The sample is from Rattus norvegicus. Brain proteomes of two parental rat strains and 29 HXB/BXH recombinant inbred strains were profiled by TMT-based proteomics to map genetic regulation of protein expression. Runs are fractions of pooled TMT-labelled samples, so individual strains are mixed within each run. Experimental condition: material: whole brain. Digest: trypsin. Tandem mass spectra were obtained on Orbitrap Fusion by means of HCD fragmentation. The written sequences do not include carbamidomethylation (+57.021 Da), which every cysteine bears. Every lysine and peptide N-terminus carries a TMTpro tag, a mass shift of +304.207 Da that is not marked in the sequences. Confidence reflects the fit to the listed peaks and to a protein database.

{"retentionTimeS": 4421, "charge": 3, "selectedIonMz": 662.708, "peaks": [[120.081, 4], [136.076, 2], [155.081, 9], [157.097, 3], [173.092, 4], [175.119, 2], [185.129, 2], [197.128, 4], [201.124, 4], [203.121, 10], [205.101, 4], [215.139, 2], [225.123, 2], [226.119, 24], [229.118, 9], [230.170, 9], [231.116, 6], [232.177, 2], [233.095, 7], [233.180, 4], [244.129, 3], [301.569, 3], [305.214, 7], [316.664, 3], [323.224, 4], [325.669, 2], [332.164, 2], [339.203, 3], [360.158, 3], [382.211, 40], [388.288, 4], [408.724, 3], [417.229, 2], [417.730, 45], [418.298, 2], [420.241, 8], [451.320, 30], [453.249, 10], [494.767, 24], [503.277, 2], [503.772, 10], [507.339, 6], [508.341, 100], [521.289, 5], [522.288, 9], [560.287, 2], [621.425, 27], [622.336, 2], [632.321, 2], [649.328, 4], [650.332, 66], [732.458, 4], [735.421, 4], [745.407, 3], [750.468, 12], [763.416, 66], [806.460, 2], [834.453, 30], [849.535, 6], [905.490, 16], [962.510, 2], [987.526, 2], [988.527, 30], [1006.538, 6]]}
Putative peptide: DTELAATMVELGK - 99%
Formula: C74[13C]14H150N16[15N]4O28S | Theoretical neutral mass: 1985.1000 Da | Matched intensity: 71% | Backbone bonds with an ion: 12 of 12 | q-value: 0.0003 | From protein: PDZ domain-containing protein GIPC1 (Gipc1, Q9Z254) | Location: 280-292 | Neutral mass: 1985.102 Da
Fragment assignments: 155.081: internal-AT-H2O | 173.092: internal-AT | 185.129: internal-LA | 201.124: internal-VE-CO | 203.121: internal-MV-CO | 205.101: internal-TM-CO | 226.119: internal-AAT-H2O | 229.118: internal-VE | 231.116: internal-MV | 233.095: internal-TM | 244.129: internal-AAT | 305.214: intact tag | 332.164: internal-TMV | 360.158: internal-MVE | 420.241: b1 | 451.320: y1 | 503.277: b2-H2O | 508.341: y2 | 521.289: b2 | 621.425: y3 | 622.336: a3 | 632.321: b3-H2O | 650.332: b3 | 732.458: y4-H2O | 735.421: a4 | 745.407: b4-H2O | 750.468: y4 | 763.416: b4 | 806.460: a5 | 834.453: b5 | 849.535: y5 | 905.490: b6 | 988.527: b7-H2O | 1006.538: b7